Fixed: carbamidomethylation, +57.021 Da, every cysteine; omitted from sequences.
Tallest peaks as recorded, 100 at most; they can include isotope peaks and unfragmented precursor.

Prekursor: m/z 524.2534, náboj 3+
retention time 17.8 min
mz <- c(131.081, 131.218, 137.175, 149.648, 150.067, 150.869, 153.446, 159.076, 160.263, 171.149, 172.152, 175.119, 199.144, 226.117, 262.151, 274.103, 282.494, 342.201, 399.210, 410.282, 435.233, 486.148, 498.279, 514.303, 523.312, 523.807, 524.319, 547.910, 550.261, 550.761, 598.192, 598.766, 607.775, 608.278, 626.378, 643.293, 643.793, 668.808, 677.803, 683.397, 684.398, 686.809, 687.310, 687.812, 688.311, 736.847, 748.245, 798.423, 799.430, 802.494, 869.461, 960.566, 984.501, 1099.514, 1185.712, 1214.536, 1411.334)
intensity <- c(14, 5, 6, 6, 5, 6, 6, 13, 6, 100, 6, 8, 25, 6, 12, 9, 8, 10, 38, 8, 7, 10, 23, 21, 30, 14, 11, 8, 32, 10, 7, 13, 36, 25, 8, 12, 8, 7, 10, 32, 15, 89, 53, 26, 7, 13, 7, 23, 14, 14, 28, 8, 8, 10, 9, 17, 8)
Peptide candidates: {"VVSADDDADGKVHSR": "99%"}
PTMs: none
Share of listed intensity explained: 76%
Bond coverage: 12 of 14
Protein: Catalase-peroxidase (katG, A5FD11)
Position in protein: 218-232
Protein's organism: Flavobacterium johnsoniae
Peptide ends: one end was not made by the enzyme
Order taken from the database: none
Peak labels: 171.149 a2, 686.809 y13^2+, 687.310 y13^2+ 13C, 399.210 y3, 607.775 y11^2+, 683.397 y6, 550.261 y10^2+, 869.461 y8, 687.812 y13^2+ 13C2, 608.278 y11^2+ 13C, 199.144 b2, 798.423 y7, 498.279 y4, 1214.536 y11, 684.398 y6 13C, 799.430 y7 13C, 131.081 int SA-CO, 598.766 y11-H2O^2+, 159.076 int SA, 262.151 y2, 643.293 y12^2+, 550.761 y10^2+ 13C, 1099.514 y10, 342.201 y6^2+, 677.803 y13-H2O^2+, 274.103 int SAD, 643.793 y12^2+ 13C, 626.378 y5, 175.119 y1, 688.311 y13^2+ 13C3, 435.233 y8^2+, 172.152 a2 13C

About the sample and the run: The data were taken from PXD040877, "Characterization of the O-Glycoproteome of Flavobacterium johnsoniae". The origin of the sample is Flavobacterium johnsoniae UW101. Experimental condition: strain: UW101; extract: SDS-PAGE gel bands, trypsin digest. Proteins were proteolysed with trypsin. Acquired on Orbitrap Fusion Lumos.